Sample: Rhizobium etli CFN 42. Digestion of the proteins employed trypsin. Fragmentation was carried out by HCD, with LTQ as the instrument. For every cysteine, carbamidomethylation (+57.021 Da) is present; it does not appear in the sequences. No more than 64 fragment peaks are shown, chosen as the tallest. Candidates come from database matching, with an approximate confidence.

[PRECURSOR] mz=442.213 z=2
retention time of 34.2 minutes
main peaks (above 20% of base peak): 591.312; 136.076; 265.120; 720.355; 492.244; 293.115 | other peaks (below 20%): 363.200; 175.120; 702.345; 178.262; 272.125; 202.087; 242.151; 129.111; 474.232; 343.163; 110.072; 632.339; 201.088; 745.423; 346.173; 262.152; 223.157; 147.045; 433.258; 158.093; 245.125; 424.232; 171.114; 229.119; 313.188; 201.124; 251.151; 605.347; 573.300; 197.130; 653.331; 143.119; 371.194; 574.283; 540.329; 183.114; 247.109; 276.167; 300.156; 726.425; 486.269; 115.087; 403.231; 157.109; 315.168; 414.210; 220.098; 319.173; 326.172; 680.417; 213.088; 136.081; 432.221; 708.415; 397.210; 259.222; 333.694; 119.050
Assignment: YEVETSR (firm)
Formula: C37H58N10O15 | Calculated mass: 882.4083 Da | Cleavages seen: 6 of 6 | Protein's organism: Rhizobium etli | Neutral mass: 882.411 Da | Stretches of unproven order: none
Annotated peaks:
imm(Y)	136.08
y1-H2O+	157.11
y1-NH3+	158.09
y1+	175.12
int. EV-CO	201.12
int. EV	229.12
y2-NH3+	245.13
y2+	262.15
a2+	265.12
b2+	293.12
y3-NH3+	346.17
y3+	363.20
y4-H2O+	474.23
y4+	492.24
y5-H2O+	573.30
y5-NH3+	574.28
y5+	591.31
y6-H2O+	702.35
y6+	720.36